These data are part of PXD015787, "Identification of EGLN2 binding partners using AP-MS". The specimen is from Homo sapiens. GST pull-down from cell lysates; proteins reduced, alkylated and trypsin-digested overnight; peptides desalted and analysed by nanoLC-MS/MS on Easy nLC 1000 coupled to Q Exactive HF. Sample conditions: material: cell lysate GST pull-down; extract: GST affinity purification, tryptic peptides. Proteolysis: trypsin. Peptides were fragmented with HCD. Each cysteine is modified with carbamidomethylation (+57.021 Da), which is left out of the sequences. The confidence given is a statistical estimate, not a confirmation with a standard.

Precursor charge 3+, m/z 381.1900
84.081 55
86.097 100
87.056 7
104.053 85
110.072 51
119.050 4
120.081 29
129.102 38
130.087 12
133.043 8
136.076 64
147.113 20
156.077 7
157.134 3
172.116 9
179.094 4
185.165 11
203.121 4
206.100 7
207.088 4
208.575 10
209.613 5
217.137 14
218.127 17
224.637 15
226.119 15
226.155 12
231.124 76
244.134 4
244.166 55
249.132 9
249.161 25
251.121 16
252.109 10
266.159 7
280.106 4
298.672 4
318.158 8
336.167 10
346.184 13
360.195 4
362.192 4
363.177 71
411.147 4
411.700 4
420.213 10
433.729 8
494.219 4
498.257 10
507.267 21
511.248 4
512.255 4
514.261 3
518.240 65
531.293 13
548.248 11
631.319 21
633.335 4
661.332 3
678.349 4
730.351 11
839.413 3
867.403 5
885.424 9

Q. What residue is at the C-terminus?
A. Lysine, i.e. K.

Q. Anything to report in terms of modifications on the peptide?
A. None to report.

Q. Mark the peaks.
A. 147.113 [y1 +K]; 244.166 [y2 +P]; 518.240 [y5 +GGC]; 631.319 [y6 +L]; 266.159 [b2 +KH]; 511.248 [b4 +NM]; 129.102 [y1-H2O]; 130.087 [y1-NH3]; 226.155 [y2-H2O]; 249.132 [b2-NH3]; 362.192 [b3-H2O]; 363.177 [b3-NH3]; 494.219 [b4-NH3]; 252.109 [int(HN)]; 84.081 [K-NH3 immonium]; 86.097 [L/I immonium]; 87.056 [N immonium]; 104.053 [M immonium]; 110.072 [H immonium]; 133.043 [C(cam) immonium]

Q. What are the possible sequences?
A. KHNMLGGCPK
Match probability: 95%

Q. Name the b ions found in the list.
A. b2 and b4.

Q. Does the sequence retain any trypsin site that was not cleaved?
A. Cleavage did not occur after K1; the total is 1.